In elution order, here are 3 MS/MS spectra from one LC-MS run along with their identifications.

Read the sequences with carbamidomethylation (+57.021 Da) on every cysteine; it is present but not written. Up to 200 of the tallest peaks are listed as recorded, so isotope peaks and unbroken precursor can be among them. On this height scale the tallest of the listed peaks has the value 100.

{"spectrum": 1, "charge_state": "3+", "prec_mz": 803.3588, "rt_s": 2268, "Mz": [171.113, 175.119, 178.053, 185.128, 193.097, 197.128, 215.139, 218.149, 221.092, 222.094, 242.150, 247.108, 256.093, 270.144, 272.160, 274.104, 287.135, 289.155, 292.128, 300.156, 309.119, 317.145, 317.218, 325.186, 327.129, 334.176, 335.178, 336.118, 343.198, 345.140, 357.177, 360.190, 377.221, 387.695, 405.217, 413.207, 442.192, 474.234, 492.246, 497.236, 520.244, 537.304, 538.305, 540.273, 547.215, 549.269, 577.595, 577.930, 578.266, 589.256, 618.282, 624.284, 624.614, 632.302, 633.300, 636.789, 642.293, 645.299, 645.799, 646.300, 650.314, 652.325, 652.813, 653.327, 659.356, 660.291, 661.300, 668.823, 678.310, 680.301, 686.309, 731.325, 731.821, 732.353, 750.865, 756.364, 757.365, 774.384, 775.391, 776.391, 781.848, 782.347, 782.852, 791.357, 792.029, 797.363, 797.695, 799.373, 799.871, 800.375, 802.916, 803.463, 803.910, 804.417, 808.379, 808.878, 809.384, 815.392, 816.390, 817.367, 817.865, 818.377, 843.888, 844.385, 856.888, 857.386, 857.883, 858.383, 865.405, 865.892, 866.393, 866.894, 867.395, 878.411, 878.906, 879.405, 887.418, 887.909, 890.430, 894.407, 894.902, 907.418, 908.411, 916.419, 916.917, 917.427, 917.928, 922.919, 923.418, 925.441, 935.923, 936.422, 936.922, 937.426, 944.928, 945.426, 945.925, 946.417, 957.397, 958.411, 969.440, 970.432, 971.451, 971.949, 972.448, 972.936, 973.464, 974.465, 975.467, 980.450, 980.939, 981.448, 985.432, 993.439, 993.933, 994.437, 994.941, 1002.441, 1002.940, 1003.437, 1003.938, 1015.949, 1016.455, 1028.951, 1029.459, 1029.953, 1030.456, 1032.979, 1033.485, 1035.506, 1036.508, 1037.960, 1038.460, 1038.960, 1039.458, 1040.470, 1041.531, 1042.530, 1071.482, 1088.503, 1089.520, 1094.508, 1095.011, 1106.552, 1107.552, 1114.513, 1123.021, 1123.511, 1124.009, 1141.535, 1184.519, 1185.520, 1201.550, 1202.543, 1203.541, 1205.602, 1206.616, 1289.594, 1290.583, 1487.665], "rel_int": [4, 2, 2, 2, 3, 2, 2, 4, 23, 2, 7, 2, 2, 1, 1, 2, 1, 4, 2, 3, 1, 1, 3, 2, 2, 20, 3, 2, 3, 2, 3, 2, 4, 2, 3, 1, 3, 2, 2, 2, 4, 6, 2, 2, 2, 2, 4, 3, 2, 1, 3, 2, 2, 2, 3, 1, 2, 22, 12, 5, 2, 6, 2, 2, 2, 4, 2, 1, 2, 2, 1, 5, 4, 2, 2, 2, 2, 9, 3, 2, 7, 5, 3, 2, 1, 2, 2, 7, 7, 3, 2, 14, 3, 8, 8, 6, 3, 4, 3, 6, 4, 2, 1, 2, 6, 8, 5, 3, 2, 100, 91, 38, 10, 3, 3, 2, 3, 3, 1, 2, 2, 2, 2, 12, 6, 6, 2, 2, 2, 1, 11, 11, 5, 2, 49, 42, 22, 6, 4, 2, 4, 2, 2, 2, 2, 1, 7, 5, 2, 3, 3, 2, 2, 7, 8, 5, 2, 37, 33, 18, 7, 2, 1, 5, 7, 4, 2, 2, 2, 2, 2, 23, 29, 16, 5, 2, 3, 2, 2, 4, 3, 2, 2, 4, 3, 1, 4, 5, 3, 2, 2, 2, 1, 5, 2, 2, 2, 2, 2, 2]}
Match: YGLADGTPATGDMTAPDRGVGRDD (confidence 0.90)
Fragment ions:
  171.113 int GL
  185.128 int LA
  193.097 a2
  221.092 b2
  222.094 b2 isotope
  256.093 int DGT-H2O
  270.144 int TPA
  274.104 int DGT
  300.156 int LAD
  334.176 b3
  335.178 b3 isotope
  345.140 int ADGT
  357.177 int GLAD
  377.221 a4
  387.695 y7^2+
  405.217 b4
  442.192 int PATGD
  492.246 a5
  520.244 b5
  618.282 y6
  636.789 y12-NH3^2+
  645.299 y12^2+
  645.799 y12^2+ isotope
  646.300 y12^2+ 2nd isotope
  650.314 a7
  678.310 b7
  731.325 y14^2+
  731.821 y14^2+ isotope
  774.384 y7
  775.391 y7 isotope
  776.391 y7 2nd isotope
  781.848 y15^2+
  782.347 y15^2+ isotope
  782.852 y15^2+ 2nd isotope
  797.363 p-H2O^3+
  797.695 p-H2O^3+ isotope
  817.367 y16^2+
  817.865 y16^2+ isotope
  856.888 y17-H2O^2+
  857.386 y17-NH3^2+
  857.883 y17-NH3^2+ isotope
  858.383 y17-NH3^2+ 2nd isotope
  865.892 y17^2+
  866.393 y17^2+ isotope
  866.894 y17^2+ 2nd isotope
  867.395 y17^2+ 3rd isotope
  907.418 y18-H2O^2+
  916.419 y18^2+
  916.917 y18^2+ isotope
  935.923 y19-H2O^2+
  936.422 y19-H2O^2+ isotope
  936.922 y19-H2O^2+ 2nd isotope
  937.426 y19-H2O^2+ 3rd isotope
  944.928 y19^2+
  945.426 y19^2+ isotope
  945.925 y19^2+ 2nd isotope
  969.440 y9-NH3
  1002.441 y20^2+
  1002.940 y20^2+ isotope
  1003.437 y20^2+ 2nd isotope
  1003.938 y20^2+ 3rd isotope
  1028.951 y21-H2O^2+
  1029.459 y21-H2O^2+ isotope
  1029.953 y21-H2O^2+ 2nd isotope
  1030.456 y21-H2O^2+ 3rd isotope
  1037.960 y21^2+
  1038.460 y21^2+ isotope
  1038.960 y21^2+ 2nd isotope
  1039.458 y21^2+ 3rd isotope
  1094.508 y22^2+
  1095.011 y22^2+ isotope
  1123.021 y23^2+
  1141.535 y11-NH3
  1289.594 y12
Likely co-fragmented peptide: AGLTSQAYKDAVNNGTYDGYVAK [z=3] - y2 218.149, b3 242.150, y3 317.218, b4 343.198, y5 537.304, y7 815.392, y9 973.464, b10 1035.506, b11 1106.552, y11 1201.550

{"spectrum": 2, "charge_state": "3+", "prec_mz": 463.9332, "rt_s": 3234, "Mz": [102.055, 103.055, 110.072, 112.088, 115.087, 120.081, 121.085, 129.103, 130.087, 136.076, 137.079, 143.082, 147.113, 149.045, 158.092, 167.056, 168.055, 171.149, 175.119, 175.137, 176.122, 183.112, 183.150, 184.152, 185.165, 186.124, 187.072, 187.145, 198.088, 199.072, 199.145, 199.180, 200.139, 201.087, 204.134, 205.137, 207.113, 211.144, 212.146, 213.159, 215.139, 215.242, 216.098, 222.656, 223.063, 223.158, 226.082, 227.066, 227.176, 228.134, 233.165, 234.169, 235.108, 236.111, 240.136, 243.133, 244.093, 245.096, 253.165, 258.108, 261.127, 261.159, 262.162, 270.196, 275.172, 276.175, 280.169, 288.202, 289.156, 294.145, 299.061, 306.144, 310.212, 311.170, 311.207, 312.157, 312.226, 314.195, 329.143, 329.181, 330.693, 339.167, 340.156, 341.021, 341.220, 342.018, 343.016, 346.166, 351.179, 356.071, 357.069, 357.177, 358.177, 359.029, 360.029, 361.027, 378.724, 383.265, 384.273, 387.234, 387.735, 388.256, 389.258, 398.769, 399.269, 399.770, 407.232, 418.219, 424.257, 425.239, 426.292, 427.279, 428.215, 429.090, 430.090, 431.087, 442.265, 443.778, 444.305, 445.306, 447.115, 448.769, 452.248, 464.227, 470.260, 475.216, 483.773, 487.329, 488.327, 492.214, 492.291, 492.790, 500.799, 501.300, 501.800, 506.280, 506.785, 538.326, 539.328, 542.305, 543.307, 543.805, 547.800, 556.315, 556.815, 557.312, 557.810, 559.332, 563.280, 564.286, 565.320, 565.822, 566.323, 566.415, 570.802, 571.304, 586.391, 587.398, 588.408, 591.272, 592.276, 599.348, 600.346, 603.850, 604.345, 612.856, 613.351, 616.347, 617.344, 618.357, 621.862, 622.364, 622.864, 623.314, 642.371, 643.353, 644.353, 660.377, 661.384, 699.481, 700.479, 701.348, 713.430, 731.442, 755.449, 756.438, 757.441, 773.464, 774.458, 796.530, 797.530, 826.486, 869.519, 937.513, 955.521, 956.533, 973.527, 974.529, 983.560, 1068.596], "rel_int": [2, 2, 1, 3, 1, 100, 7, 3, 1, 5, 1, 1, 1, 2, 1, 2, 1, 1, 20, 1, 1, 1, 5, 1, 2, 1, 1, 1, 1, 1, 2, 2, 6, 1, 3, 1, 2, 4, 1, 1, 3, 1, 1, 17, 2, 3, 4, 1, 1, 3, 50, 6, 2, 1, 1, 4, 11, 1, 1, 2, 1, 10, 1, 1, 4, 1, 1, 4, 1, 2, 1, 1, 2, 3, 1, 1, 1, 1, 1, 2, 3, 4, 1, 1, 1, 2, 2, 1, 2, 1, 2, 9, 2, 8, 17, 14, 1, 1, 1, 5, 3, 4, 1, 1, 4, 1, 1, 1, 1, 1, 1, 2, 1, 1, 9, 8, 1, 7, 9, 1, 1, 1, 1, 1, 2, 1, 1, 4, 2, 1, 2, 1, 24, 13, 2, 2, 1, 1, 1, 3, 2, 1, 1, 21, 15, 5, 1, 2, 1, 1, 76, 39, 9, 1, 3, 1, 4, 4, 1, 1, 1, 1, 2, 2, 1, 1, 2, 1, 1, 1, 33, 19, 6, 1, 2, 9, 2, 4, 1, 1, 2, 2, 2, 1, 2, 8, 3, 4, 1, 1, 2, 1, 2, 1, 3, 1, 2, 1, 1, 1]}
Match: FLENILTDLRR (confidence 0.99)
Fragment ions:
  102.055 imm(E)
  112.088 imm(R-NH3)
  120.081 imm(F)
  121.085 imm(F) isotope
  158.092 y1-NH3
  175.119 y1
  176.122 y1 isotope
  187.145 int LT-CO
  199.180 int IL-CO
  200.139 int NI-CO
  215.139 int LT
  216.098 int EN-CO
  222.656 y3^2+
  223.158 y3^2+ isotope
  226.082 int EN-H2O
  227.176 int IL
  228.134 int NI
  233.165 a2
  234.169 a2 isotope
  243.133 int LE
  244.093 int EN
  245.096 int EN isotope
  261.159 b2
  262.162 b2 isotope
  280.169 y4^2+
  314.195 y2-NH3
  330.693 y5^2+
  339.167 int LEN-H2O
  341.220 int NIL
  357.177 int LEN
  358.177 int LEN isotope
  378.724 y6-NH3^2+
  387.234 y6^2+
  387.735 y6^2+ isotope
  426.292 y3-H2O
  427.279 y3-NH3
  442.265 int NILT
  443.778 y7^2+
  444.305 y3
  445.306 y3 isotope
  470.260 int LENI
  492.291 y8-NH3^2+
  492.790 y8-NH3^2+ isotope
  500.799 y8^2+
  501.300 y8^2+ isotope
  501.800 y8^2+ 2nd isotope
  542.305 y4-NH3
  543.307 y4-NH3 isotope
  556.315 y9-H2O^2+
  556.815 y9-H2O^2+ isotope
  557.312 y9-H2O^2+ 2nd isotope
  557.810 y9-H2O^2+ 3rd isotope
  559.332 y4
  565.320 y9^2+
  565.822 y9^2+ isotope
  566.323 y9^2+ 2nd isotope
  612.856 y10-H2O^2+
  613.351 y10-NH3^2+
  621.862 y10^2+
  622.364 y10^2+ isotope
  622.864 y10^2+ 2nd isotope
  642.371 y5-H2O
  643.353 y5-NH3
  644.353 y5-NH3 isotope
  660.377 y5
  661.384 y5 isotope
  755.449 y6-H2O
  756.438 y6-NH3
  757.441 y6-NH3 isotope
  773.464 y6
  869.519 y7-NH3
  983.560 y8-NH3

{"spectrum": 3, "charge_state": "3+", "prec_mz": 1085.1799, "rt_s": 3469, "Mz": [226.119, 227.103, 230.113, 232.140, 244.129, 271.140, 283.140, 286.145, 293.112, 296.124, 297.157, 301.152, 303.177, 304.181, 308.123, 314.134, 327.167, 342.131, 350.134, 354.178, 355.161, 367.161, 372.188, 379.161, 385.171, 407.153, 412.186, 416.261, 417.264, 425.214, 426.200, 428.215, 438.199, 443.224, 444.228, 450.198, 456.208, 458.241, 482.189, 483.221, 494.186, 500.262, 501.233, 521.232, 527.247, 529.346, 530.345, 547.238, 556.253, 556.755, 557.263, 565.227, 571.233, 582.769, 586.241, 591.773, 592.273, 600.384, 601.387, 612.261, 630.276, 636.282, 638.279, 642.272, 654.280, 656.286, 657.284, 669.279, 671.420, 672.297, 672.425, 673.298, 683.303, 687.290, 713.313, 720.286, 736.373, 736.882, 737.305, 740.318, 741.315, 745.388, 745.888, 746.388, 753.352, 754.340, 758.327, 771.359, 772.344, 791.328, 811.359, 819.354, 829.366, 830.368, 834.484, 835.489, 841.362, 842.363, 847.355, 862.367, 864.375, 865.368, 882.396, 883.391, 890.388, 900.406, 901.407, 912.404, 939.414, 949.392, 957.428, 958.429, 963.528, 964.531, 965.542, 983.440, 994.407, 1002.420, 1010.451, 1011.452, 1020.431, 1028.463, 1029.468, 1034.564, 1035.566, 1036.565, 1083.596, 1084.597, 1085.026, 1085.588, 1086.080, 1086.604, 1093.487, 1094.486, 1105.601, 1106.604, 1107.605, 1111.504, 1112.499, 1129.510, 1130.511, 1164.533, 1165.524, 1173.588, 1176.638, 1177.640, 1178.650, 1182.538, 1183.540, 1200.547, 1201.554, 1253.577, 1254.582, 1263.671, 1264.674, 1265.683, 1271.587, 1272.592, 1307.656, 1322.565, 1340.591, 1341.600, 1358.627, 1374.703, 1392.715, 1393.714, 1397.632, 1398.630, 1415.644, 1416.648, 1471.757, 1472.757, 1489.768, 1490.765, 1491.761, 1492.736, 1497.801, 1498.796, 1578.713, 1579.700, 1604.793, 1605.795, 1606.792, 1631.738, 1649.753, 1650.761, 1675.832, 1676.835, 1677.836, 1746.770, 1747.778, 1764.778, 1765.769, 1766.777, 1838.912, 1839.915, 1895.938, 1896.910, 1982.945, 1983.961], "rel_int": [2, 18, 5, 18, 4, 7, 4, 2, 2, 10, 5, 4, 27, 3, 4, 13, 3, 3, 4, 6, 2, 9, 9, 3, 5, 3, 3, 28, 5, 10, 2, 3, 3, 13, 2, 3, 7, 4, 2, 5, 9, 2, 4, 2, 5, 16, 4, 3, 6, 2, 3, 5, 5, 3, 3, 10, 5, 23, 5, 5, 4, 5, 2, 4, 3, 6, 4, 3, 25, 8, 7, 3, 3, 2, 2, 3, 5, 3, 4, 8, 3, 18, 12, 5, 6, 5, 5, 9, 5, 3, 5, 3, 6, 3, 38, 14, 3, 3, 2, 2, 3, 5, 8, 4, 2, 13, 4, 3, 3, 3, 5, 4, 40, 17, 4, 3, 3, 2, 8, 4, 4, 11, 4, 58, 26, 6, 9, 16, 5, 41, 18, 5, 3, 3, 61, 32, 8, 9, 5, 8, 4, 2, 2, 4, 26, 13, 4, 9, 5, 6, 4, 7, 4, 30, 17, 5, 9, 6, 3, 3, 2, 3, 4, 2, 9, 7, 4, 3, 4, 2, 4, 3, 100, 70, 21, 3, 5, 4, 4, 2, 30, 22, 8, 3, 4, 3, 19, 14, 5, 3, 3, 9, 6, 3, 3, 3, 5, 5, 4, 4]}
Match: AAQTAGGDVEGATAASGYADPESAAAEYAALLAGR (confidence 0.99)
Fragment ions:
  226.119 int ATA-H2O
  227.103 int PE
  230.113 int QT
  232.140 y2
  244.129 int ATA
  271.140 b3
  283.140 int AQT-H2O
  293.112 int EY
  296.124 int PES-H2O
  301.152 int AQT
  303.177 y3
  304.181 y3 isotope
  308.123 int SGY
  314.134 int PES
  342.131 int DPE
  350.134 int YAD
  354.178 b4-H2O
  355.161 b4-NH3
  372.188 b4
  379.161 int ASGY
  385.171 int PESA
  416.261 y4
  417.264 y4 isotope
  425.214 b5-H2O
  426.200 b5-NH3
  443.224 b5
  444.228 b5 isotope
  456.208 int PESAA
  483.221 b6-NH3
  527.247 int PESAAA
  529.346 y5
  530.345 y5 isotope
  600.384 y6
  601.387 y6 isotope
  654.280 b8-H2O
  671.420 y7
  672.297 b8
  672.425 y7 isotope
  673.298 b8 isotope
  745.388 y15^2+
  745.888 y15^2+ isotope
  746.388 y15^2+ 2nd isotope
  753.352 b9-H2O
  754.340 b9-NH3
  771.359 b9
  834.484 y8
  835.489 y8 isotope
  882.396 b10-H2O
  900.406 b10
  901.407 b10 isotope
  939.414 b11-H2O
  957.428 b11
  958.429 b11 isotope
  963.528 y9
  964.531 y9 isotope
  965.542 y9 2nd isotope
  1010.451 b12-H2O
  1011.452 b12-H2O isotope
  1028.463 b12
  1029.468 b12 isotope
  1034.564 y10
  1035.566 y10 isotope
  1036.565 y10 2nd isotope
  1105.601 y11
  1106.604 y11 isotope
  1107.605 y11 2nd isotope
  1111.504 b13-H2O
  1112.499 b13-H2O isotope
  1129.510 b13
  1130.511 b13 isotope
  1176.638 y12
  1177.640 y12 isotope
  1178.650 y12 2nd isotope
  1182.538 b14-H2O
  1183.540 b14-H2O isotope
  1200.547 b14
  1201.554 b14 isotope
  1253.577 b15-H2O
  1254.582 b15-H2O isotope
  1263.671 y13
  1264.674 y13 isotope
  1265.683 y13 2nd isotope
  1271.587 b15
  1272.592 b15 isotope
  1341.600 b16-NH3
  1358.627 b16
  1374.703 y14-H2O
  1392.715 y14
  1393.714 y14 isotope
  1397.632 b17-H2O
  1398.630 b17-H2O isotope
  1415.644 b17
  1416.648 b17 isotope
  1471.757 y15-H2O
  1472.757 y15-H2O isotope
  1489.768 y15
  1490.765 y15 isotope
  1491.761 y15 2nd isotope
  1578.713 b18
  1604.793 y16
  1605.795 y16 isotope
  1606.792 y16 2nd isotope
  1631.738 b19-H2O
  1649.753 b19
  1650.761 b19 isotope
  1675.832 y17
  1676.835 y17 isotope
  1677.836 y17 2nd isotope
  1746.770 b20-H2O
  1747.778 b20-H2O isotope
  1764.778 b20
  1765.769 b20 isotope
  1766.777 b20 2nd isotope
  1982.945 y20
  1983.961 y20 isotope

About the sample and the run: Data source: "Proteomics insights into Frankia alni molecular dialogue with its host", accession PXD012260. Organism: Frankia alni ACN14a. Experimental condition: strain: ACN14a. Digestion protease: trypsin. Instrument = Q Exactive.